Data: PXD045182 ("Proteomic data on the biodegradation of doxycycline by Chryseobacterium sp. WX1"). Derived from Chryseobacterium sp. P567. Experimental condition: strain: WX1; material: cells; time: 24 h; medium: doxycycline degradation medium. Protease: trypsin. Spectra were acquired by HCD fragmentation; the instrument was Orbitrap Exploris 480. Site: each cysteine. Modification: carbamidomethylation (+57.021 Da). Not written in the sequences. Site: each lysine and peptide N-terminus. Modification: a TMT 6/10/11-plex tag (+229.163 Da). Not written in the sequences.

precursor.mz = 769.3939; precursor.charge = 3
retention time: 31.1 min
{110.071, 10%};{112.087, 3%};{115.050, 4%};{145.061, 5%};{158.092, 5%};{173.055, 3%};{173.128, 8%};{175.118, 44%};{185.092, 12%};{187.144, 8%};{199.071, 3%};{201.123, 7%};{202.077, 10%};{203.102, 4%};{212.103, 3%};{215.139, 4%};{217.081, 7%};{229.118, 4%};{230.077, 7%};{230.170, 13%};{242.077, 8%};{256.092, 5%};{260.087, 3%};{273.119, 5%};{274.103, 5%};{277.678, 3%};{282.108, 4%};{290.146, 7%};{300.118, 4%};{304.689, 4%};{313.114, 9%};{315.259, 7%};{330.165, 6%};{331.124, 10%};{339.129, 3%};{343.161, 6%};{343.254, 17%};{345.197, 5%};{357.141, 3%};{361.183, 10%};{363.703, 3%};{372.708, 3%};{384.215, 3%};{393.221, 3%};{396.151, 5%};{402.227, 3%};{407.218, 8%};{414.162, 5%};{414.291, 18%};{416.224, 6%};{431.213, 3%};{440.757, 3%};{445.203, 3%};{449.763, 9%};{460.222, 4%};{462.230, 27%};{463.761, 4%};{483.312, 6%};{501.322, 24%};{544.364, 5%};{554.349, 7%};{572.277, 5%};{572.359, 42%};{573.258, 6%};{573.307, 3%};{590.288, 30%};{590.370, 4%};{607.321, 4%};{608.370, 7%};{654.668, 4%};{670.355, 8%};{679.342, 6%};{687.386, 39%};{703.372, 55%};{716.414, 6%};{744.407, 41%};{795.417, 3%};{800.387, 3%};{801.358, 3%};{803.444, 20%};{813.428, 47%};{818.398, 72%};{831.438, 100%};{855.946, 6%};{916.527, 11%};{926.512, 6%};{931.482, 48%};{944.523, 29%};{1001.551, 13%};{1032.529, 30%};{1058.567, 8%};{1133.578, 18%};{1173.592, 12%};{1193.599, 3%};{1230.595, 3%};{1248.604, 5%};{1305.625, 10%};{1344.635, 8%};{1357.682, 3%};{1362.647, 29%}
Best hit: IASAN[Deamidated]GSIGGDTTLDIQTADR, probability 0.99
Mods: deamidation on N5 | Formula: C92[13C]4H161N26[15N]O38 | Monoisotopic mass: 2305.1600 Da | Precursor error: -0.1 ppm | Intensity explained: 86% | Measured neutral mass: 2305.160 Da
Explained peaks: 831.438 -> b(7) | 818.398 -> y(7) | 703.372 -> y(6) | 931.482 -> y(8) | 813.428 -> b(7)-H2O | 175.118 -> y(1) | 572.359 -> b(4) | 744.407 -> b(6) | 687.386 -> b(5) | 1032.529 -> y(9) | 590.288 -> y(5) | 944.523 -> b(8) | 1362.647 -> y(13) | 462.230 -> y(4) | 501.322 -> b(3) | 803.444 -> a(7) | 414.291 -> b(2) | 1133.578 -> y(10) | 343.254 -> b(1) | 230.170 -> tag ion | 1001.551 -> b(9) | 1173.592 -> b(11) | 185.092 -> internal TT-H2O | 916.527 -> a(8) | 361.183 -> y(3) | 1305.625 -> y(12) | 331.124 -> internal SAN[Deamidated]G | 187.144 -> internal TL-CO | 1058.567 -> b(10) | 173.128 -> internal SI-CO | 670.355 -> b(5)-NH3 | 1344.635 -> y(13)-H2O | 242.077 -> internal N[Deamidated]GS-H2O | 290.146 -> y(2) | 230.077 -> internal GGD | 201.123 -> internal SI | 315.259 -> a(1) | 217.081 -> internal DT | 554.349 -> b(4)-H2O | 926.512 -> b(8)-H2O | 573.258 -> y(5)-NH3 | 483.312 -> b(3)-H2O | 716.414 -> a(6) | 343.161 -> internal IGGD | 330.165 -> internal TLD | 1248.604 -> y(11) | 145.061 -> internal GS | 256.092 -> internal SAN[Deamidated]-H2O | 572.277 -> y(5)-H2O | 273.119 -> y(2)-NH3 | 544.364 -> a(4) | 158.092 -> y(1)-NH3 | 274.103 -> internal SAN[Deamidated] | 215.139 -> internal TL | 229.118 -> internal LD | 115.050 -> internal GG | 203.102 -> internal TT | 199.071 -> internal DT-H2O | 800.387 -> y(7)-H2O | 260.087 -> internal N[Deamidated]GS | 1357.682 -> b(13)-H2O | 173.055 -> internal N[Deamidated]G | 445.203 -> y(4)-NH3 | 1230.595 -> y(11)-H2O | 112.087 -> imm. R-NH3 | 431.213 -> internal DTTL